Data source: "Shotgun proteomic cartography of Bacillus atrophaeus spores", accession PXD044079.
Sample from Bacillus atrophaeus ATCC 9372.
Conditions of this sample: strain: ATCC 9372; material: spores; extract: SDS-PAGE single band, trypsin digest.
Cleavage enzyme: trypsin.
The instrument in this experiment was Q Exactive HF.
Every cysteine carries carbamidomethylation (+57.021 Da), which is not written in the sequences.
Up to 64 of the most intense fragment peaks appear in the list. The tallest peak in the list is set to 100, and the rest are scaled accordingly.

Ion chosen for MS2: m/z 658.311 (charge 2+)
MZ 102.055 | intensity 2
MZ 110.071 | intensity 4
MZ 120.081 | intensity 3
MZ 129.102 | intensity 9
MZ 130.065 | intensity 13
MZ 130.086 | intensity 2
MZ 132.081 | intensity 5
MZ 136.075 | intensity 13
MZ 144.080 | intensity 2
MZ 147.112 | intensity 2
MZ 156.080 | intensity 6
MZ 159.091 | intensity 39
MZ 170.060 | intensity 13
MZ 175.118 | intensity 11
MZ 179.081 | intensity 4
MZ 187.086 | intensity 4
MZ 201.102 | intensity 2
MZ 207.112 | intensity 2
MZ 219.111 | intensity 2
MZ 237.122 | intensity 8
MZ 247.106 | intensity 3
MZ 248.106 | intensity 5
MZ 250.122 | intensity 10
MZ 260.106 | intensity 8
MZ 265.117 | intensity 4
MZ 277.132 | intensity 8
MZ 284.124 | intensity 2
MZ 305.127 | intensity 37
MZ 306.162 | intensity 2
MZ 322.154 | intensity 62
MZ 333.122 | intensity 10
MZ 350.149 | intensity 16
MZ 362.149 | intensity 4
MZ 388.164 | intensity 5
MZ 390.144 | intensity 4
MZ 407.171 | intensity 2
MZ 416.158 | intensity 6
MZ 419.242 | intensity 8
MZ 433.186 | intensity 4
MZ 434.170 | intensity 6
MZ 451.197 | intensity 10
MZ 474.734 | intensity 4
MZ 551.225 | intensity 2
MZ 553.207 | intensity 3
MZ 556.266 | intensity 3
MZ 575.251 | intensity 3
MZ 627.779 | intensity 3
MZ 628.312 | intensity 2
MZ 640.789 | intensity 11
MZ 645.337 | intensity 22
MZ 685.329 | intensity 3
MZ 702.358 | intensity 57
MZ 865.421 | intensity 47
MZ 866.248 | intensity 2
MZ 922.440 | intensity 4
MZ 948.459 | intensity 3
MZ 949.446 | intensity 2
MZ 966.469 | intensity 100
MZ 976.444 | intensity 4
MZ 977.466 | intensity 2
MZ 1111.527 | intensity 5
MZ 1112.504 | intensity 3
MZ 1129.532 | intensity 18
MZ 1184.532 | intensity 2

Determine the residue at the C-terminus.
Arginine (R)

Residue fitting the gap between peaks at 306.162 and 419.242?
With a residue mass of 113.084, leucine or isoleucine (L/I) matches the gap of 113.080.

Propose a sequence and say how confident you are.
WYTYGPELMR 99%

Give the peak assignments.
102.055 immonium E; 136.075 immonium Y; 159.091 immonium W; 175.118 y1; 237.122 int YT-CO; 247.106 int YT-H2O; 265.117 int YT; 284.124 int GPE; 306.162 y2; 322.154 a2; 350.149 b2; 419.242 y3; 433.186 b3-H2O; 451.197 b3; 474.734 y8-H2O^2+; 556.266 y9-H2O^2+; 628.312 y5-NH3; 645.337 y5; 685.329 y6-NH3; 702.358 y6; 865.421 y7; 948.459 y8-H2O; 949.446 y8-NH3; 966.469 y8; 1111.527 y9-H2O; 1112.504 y9-NH3; 1129.532 y9